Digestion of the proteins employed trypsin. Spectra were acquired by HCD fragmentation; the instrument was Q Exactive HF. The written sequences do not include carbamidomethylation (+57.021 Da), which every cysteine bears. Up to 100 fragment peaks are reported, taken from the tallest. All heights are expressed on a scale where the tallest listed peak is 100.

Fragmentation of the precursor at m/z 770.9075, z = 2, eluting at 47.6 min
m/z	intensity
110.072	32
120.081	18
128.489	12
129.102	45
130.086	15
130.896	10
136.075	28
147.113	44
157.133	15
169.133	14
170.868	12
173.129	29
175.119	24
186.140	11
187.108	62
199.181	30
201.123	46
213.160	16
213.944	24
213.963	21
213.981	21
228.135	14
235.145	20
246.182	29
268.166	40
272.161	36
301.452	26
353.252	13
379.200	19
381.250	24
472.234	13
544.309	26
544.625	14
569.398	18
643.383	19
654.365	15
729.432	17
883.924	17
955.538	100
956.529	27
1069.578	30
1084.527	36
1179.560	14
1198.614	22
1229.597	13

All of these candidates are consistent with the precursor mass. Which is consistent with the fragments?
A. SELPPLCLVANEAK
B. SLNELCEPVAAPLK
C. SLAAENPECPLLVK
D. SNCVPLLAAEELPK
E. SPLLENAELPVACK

It is C, SLAAENPECPLLVK. Compare the matched b and y ions: 1 for A, 2 for B, 10 for C, 1 for D and 1 for E.

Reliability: almost certain
Matched peaks: 147.113 y1; 246.182 y2; 569.398 y5; 729.432 y6; 955.538 y8; 1069.578 y9; 1198.614 y10; 201.123 b2; 272.161 b3; 472.234 b5; 129.102 y1-H2O; 130.086 y1-NH3; 173.129 a2